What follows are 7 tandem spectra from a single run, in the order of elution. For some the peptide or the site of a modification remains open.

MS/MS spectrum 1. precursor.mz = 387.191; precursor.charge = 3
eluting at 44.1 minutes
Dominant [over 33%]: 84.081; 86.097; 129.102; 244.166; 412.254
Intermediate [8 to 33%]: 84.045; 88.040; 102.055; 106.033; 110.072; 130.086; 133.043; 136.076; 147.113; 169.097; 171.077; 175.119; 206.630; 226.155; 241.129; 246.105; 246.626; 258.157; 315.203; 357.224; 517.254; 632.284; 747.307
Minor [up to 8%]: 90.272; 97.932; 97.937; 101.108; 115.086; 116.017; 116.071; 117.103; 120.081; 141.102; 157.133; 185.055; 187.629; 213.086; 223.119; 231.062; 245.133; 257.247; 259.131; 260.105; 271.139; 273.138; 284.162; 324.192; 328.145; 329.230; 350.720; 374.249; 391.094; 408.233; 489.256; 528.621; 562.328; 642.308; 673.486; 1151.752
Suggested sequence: TRVC[Carbamidomethyl]DDPAPK selected as M+1
Assignment confidence: 99%
Mods: carbamidomethylation on C4; Bonds covered: 8 of 9; Precursor neutral mass: 1158.551 Da (M+1 peak)
Interpreted peaks: 84.081 is immonium K-NH3, 88.040 is immonium D, 101.108 is immonium K, 129.102 is y1-H2O, 130.086 is y1-NH3, 133.043 is immonium C(cam), 141.102 is int. PA-CO, 147.113 is y1, 169.097 is int. PA, 206.630 is y4 2+, 213.086 is int. DP, 226.155 is y2-H2O, 231.062 is int. DD, 241.129 is b2-NH3, 244.166 is y2, 258.157 is b2, 259.131 is b4 2+, 260.105 is int. VC[Carbamidomethyl], 315.203 is y3, 329.230 is a3, 357.224 is b3, 391.094 is int. C[Carbamidomethyl]DD, 412.254 is y4, 489.256 is a4, 517.254 is b4, 632.284 is b5, 642.308 is y6, 747.307 is b6

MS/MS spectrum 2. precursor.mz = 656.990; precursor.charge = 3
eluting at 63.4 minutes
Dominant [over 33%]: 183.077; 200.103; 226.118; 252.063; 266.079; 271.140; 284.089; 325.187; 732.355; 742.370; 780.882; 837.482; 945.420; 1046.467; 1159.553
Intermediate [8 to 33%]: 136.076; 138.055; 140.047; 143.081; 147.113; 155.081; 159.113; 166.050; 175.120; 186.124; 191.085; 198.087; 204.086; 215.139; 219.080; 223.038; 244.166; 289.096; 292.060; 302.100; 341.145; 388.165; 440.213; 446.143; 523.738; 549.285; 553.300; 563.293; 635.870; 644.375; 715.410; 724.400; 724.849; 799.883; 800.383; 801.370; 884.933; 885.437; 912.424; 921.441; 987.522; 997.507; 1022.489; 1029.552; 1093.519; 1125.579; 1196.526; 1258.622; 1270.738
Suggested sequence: AQAVDPQVITGSHDC[Carbamidomethyl]TIR selected as M+1
Assignment confidence: 99%
Mods: carbamidomethylation on C15; Bonds covered: 11 of 17; Precursor neutral mass: 1967.948 Da (M+1 peak)
Interpreted peaks: 175.120 is y1, 183.077 is b2-NH3, 186.124 is y3-H2O 2+, 200.103 is b2, 271.140 is b3, 325.187 is int. PQV, 341.145 is int. DPQ, 440.213 is int. VDPQ, 523.738 is y9 2+, 549.285 is y4, 742.370 is y13 2+, 799.883 is y14 2+, 800.383 is y14 2+ M+1, 801.370 is y6, 884.933 is y16 2+, 885.437 is y16 2+ M+1, 945.420 is y8, 1046.467 is y9, 1159.553 is y10, 1258.622 is y11

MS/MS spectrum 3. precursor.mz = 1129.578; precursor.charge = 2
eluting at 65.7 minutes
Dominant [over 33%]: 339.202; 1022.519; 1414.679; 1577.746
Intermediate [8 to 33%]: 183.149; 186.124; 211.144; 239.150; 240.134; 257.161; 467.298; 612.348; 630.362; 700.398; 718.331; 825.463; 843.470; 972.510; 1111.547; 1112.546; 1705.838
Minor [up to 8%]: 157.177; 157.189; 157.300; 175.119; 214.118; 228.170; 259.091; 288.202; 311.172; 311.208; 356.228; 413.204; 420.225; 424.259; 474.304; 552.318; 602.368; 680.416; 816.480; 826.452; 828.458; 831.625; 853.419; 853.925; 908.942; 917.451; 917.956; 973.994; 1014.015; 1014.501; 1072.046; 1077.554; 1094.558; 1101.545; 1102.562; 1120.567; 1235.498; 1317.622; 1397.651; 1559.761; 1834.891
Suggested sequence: NVPLQKYPSEEGSQPESVIR selected as M+1
Assignment confidence: 99%
Mods: none; Bonds covered: 15 of 19; Precursor neutral mass: 2257.141 Da (M+1 peak)
Interpreted peaks: 175.119 is y1, 183.149 is int. PL-CO, 186.124 is a2, 211.144 is int. PL, 214.118 is b2, 257.161 is int. QK, 259.091 is int. EE, 288.202 is y2, 311.172 is b3, 339.202 is int. PLQ, 413.204 is int. PESV, 420.225 is int. QKY, 424.259 is b4, 467.298 is int. PLQK, 474.304 is y4, 552.318 is b5, 630.362 is int. PLQKY, 680.416 is b6, 700.398 is y6, 825.463 is b7-H2O, 826.452 is b7-NH3, 828.458 is y7, 843.470 is b7, 853.419 is y15 2+, 853.925 is y15 2+ M+1, 908.942 is y16-NH3 2+, 917.451 is y16 2+, 917.956 is y16 2+ M+1, 972.510 is y9, 973.994 is y17 2+, 1014.015 is y18-NH3 2+, 1022.519 is y18 2+, 1072.046 is y19 2+, 1101.545 is y10, 1120.567 is p-NH3 2+, 1317.622 is y12, 1397.651 is y13-NH3, 1414.679 is y13, 1577.746 is y14, 1705.838 is y15

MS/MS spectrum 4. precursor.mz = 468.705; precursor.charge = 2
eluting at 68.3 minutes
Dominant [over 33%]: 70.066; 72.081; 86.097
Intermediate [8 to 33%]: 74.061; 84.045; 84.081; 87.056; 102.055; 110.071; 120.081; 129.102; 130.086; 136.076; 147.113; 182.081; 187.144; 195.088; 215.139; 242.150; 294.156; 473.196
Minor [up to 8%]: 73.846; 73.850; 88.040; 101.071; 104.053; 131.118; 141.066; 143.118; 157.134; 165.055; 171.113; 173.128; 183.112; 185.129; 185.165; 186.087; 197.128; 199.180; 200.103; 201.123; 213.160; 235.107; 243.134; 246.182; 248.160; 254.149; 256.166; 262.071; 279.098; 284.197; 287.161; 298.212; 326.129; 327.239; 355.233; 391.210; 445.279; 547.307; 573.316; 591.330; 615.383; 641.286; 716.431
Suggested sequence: HGMFPANY
Assignment confidence: 60%
Precursor neutral mass: 935.395 Da
Interpreted peaks: 70.066 is immonium P, 87.056 is immonium N, 104.053 is immonium M, 110.071 is immonium H, 120.081 is immonium F, 136.076 is immonium Y, 182.081 is y1, 195.088 is b2, 279.098 is y2-NH3, 326.129 is b3, 473.196 is b4, 641.286 is b6

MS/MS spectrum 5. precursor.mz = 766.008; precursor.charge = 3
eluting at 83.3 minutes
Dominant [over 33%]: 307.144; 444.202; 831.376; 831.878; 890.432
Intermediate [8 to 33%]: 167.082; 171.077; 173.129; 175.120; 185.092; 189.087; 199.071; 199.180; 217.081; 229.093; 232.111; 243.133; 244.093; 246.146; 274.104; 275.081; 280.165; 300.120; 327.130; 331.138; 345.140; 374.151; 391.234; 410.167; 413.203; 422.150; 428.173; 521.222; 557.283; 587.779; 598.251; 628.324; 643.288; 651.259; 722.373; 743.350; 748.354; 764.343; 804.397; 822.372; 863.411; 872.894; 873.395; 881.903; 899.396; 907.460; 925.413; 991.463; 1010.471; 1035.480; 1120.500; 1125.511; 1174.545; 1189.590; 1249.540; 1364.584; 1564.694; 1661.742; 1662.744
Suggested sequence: AGDTTSTPSLDEETFDALHC[Carbamidomethyl]K selected as M+1
Assignment confidence: 99%
Mods: carbamidomethylation on C20; Bonds covered: 16 of 20; Precursor neutral mass: 2295.002 Da (M+1 peak)
Interpreted peaks: 167.082 is int. PS-H2O, 171.077 is int. TS-H2O, 185.092 is int. PS, 189.087 is int. TS, 199.071 is int. DT-H2O, 217.081 is int. DT, 244.093 is b3, 274.104 is int. GDT, 307.144 is y2, 327.130 is b4-H2O, 345.140 is b4, 413.203 is int. PSLD, 428.173 is b5-H2O, 444.202 is y3, 557.283 is y4, 628.324 is y5, 743.350 is y6, 822.372 is y14-H2O 2+, 831.376 is y14 2+, 831.878 is y14 2+ M+1, 872.894 is y15-H2O 2+, 873.395 is y7-NH3, 881.903 is y15 2+, 890.432 is y7, 925.413 is y16 2+, 991.463 is y8, 1120.500 is y9, 1249.540 is y10, 1364.584 is y11, 1564.694 is y13, 1661.742 is y14, 1662.744 is y14 M+1

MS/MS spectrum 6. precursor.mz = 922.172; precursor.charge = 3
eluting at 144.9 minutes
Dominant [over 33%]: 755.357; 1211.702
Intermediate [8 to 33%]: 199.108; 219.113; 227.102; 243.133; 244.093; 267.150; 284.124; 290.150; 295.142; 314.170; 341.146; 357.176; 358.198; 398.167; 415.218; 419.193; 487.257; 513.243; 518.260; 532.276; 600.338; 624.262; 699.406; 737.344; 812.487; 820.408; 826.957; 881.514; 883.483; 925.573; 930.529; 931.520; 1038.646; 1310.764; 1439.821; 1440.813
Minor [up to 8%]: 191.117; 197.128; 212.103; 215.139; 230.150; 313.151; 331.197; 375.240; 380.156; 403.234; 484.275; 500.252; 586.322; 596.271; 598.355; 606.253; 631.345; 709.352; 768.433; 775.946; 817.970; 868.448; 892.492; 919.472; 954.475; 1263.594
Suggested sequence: ITKLDQILLNGNNITMLIPGGEGPEI selected as M+1
Assignment confidence: 80%
Also possible: ITKLDQILLN[Deamidated]GNNITMLIPGGEGPEI - 5%
A deamidated peptide is hard to tell from a heavier isotope of the unmodified one.
Precursor neutral mass: 2763.494 Da (M+1 peak)
Interpreted peaks for the first candidate: 197.128 is b2-H2O, 212.103 is int. PGG, 215.139 is b2, 243.133 is y2-H2O, 244.093 is int. GGE, 284.124 is int. EGP, 341.146 is int. PGGE, 357.176 is int. LDQ, 358.198 is y3, 398.167 is int. PGGEG, 415.218 is y4, 699.406 is b6, 737.344 is y8-H2O, 755.357 is y8, 775.946 is b14 2+, 812.487 is b7, 817.970 is b15-NH3 2+, 868.448 is y9, 883.483 is b16-NH3 2+, 925.573 is b8, 1038.646 is b9

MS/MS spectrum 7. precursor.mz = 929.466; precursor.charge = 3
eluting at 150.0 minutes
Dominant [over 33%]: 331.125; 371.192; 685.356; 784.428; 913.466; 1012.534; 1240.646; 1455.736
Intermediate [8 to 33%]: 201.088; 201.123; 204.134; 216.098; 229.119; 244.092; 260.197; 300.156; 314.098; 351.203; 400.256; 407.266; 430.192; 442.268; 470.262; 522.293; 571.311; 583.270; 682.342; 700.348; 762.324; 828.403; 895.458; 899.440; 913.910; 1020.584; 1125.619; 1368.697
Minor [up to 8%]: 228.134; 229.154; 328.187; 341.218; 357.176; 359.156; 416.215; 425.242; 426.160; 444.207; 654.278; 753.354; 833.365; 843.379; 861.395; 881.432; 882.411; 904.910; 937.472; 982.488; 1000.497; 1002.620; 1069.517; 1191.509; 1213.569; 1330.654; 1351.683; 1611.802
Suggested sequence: GLEAVTEQATSSGVSQDIVEVYDFLK selected as M+1
Assignment confidence: 99%
Mods: none; Bonds covered: 20 of 25; Precursor neutral mass: 2785.376 Da (M+1 peak)
Interpreted peaks: 201.088 is int. EA, 201.123 is int. VT, 204.134 is y3 2+, 216.098 is int. SQ, 229.119 is int. DI, 244.092 is int. QD, 260.197 is y2, 300.156 is b3, 328.187 is int. DIV, 331.125 is int. SQD, 357.176 is int. QDI, 359.156 is int. TEQ, 371.192 is b4, 407.266 is y3, 430.192 is int. TEQA, 442.268 is a5, 444.207 is int. SQDI, 470.262 is b5, 522.293 is y4, 571.311 is b6, 682.342 is b7-H2O, 685.356 is y5, 700.348 is b7, 784.428 is y6, 828.403 is b8, 881.432 is b9-H2O, 882.411 is b9-NH3, 895.458 is y7-H2O, 899.440 is b9, 913.466 is y7, 982.488 is b10-H2O, 1000.497 is b10, 1012.534 is y8, 1069.517 is b11-H2O, 1125.619 is y9, 1213.569 is b13-H2O, 1240.646 is y10, 1330.654 is b14, 1351.683 is y11-NH3, 1368.697 is y11, 1455.736 is y12, 1611.802 is y14

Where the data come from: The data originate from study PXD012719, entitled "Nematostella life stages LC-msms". Sample organism: Nematostella vectensis. The protease used was trypsin. Instrument used: Q Exactive. Fragmentation used: HCD.